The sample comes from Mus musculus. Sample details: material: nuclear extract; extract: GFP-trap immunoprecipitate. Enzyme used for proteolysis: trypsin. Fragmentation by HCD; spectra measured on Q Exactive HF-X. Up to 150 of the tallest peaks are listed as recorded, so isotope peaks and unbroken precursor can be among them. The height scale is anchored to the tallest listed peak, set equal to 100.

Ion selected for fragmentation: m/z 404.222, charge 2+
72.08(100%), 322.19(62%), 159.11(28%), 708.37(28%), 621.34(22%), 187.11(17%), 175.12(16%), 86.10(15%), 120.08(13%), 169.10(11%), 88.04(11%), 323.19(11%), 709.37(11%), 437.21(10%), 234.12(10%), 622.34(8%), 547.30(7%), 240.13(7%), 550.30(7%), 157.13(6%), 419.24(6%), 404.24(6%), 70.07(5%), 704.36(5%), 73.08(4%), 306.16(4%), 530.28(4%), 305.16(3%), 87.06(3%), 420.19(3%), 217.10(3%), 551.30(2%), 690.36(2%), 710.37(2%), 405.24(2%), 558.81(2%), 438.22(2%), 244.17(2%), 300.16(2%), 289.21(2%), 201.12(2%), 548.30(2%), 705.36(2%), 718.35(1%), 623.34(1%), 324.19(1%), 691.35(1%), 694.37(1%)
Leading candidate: VSAIDFR [99%]
Molecular formula: C36H58N10O11 | Backbone bonds with an ion: 6 of 6 | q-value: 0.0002 | From protein: Electrogenic aspartate/glutamate antiporter SLC25A13, mitochondrial (Slc25a13, Q9QXX4) | Position in protein: 178-184 | Organism: Mus musculus | Measured neutral mass: 806.429 Da | Order not shown by the fragments: none
Peak labels: 72.08 (imm V) | 73.08 (imm V 13C) | 86.10 (imm L/I) | 88.04 (imm D) | 120.08 (imm F) | 159.11 (a_2) | 169.10 (b_2-H2O) | 175.12 (y_1) | 187.11 (b_2) | 240.13 (b_3-H2O) | 300.16 (AID internal) | 305.16 (y_2-NH3) | 322.19 (y_2) | 323.19 (y_2 13C) | 324.19 (y_2 13C2) | 420.19 (y_3-NH3) | 437.21 (y_3) | 438.22 (y_3 13C) | 550.30 (y_4) | 551.30 (y_4 13C) | 621.34 (y_5) | 622.34 (y_5 13C) | 623.34 (y_5 13C2) | 690.36 (y_6-H2O) | 708.37 (y_6) | 709.37 (y_6 13C) | 710.37 (y_6 13C2)